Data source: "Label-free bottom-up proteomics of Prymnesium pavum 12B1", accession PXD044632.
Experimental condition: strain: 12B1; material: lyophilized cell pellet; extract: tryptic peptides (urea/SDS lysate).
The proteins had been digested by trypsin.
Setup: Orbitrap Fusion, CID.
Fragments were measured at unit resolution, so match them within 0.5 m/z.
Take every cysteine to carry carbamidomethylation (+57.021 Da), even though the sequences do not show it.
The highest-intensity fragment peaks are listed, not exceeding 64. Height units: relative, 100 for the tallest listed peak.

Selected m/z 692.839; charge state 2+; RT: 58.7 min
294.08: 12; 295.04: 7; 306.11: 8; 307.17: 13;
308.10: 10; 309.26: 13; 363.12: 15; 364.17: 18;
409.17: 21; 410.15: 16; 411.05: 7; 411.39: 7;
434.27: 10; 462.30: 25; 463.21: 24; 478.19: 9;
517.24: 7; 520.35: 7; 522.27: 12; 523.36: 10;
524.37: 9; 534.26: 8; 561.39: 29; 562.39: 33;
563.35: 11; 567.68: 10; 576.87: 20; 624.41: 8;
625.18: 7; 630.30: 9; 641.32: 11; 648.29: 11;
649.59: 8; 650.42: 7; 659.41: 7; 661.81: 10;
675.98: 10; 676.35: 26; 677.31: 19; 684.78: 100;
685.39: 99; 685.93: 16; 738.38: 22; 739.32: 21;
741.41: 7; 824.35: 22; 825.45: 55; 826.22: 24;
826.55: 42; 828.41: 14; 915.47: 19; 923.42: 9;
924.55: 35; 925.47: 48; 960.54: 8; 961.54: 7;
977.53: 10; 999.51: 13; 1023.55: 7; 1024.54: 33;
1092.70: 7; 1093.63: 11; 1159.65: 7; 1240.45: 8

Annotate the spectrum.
{"y2 +M(ox)K": 294.08, "y3 +D": 409.17, "y4 +L": 522.27, "y7 +SNT": 824.35, "y8 +V": 923.42, "b3 +FSQ": 363.12, "b5 +VV": 561.39, "b6 +S": 648.29, "b6-H2O": 630.30, "a4": 434.27, "b4 or y8 2+": 462.30, "p-NH3 2+": 684.78}

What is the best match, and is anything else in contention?
FSQVVSNTLDM(ox)K - 99%